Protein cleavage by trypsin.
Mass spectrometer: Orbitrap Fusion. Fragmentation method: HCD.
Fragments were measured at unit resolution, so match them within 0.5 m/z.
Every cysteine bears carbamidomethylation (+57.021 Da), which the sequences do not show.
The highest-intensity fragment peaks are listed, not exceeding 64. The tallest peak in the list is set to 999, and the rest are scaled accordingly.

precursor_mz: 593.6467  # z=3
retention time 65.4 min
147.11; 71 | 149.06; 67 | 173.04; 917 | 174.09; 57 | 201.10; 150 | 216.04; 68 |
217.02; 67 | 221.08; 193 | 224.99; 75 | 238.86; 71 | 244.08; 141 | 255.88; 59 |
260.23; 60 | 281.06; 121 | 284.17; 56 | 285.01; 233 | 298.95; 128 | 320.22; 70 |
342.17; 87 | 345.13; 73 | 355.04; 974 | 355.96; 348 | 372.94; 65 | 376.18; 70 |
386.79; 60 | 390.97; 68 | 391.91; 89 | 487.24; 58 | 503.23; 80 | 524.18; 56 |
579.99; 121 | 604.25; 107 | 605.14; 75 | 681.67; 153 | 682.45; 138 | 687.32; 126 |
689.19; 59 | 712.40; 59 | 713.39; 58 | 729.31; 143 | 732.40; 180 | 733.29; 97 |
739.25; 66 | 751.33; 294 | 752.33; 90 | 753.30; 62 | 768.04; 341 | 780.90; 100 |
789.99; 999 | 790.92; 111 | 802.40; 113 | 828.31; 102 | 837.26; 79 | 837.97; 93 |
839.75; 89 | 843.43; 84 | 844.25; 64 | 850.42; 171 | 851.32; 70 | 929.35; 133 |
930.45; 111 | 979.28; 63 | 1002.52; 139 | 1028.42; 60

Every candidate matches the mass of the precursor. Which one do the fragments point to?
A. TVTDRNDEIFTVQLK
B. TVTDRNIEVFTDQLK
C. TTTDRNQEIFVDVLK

The answer is B.

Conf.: confident
Interpreted peaks: 147.11 is y_1+; 173.04 is a_2+; 201.10 is b_2+; 260.23 is y_2+; 284.17 is b_3-H2O+; 376.18 is y_6++; 391.91 is b_7-H2O++; 503.23 is y_4+; 604.25 is y_5+; 681.67 is y_11++; 687.32 is b_6+; 739.25 is y_12++; 751.33 is y_6+; 752.33 is y_6+ iso1; 780.90 is y_13-H2O++; 789.99 is y_13++; 839.75 is y_14++; 850.42 is y_7+; 851.32 is y_7+ iso1; 929.35 is b_8+; 1028.42 is b_9+